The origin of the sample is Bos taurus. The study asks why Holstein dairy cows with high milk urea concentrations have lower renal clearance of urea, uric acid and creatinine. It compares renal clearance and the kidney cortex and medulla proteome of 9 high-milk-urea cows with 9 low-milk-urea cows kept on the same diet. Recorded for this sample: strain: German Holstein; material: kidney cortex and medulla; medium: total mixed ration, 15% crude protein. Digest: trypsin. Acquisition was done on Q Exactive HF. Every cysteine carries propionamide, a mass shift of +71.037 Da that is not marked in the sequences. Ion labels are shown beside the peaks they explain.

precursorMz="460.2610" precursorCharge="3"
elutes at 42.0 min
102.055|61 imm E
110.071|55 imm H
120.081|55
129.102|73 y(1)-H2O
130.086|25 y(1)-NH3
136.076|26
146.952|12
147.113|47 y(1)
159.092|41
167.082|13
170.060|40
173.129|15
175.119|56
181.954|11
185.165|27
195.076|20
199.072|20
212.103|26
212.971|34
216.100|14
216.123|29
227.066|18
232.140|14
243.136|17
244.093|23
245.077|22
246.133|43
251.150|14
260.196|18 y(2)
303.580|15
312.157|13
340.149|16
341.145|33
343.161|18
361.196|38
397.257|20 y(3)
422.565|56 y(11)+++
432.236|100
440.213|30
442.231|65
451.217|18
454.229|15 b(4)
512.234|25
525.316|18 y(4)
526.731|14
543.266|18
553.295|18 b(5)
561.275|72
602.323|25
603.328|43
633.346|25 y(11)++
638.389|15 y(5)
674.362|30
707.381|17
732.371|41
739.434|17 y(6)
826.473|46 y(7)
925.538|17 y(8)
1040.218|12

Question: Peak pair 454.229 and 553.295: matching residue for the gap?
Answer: They sit 99.066 apart, and that matches valine (V) (residue mass 99.068).

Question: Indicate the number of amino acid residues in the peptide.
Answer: It contains 12 residues.

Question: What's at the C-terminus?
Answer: Residue: lysine (K).

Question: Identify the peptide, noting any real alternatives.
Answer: LPNEVSTLQHLK
Estimated confidence: confident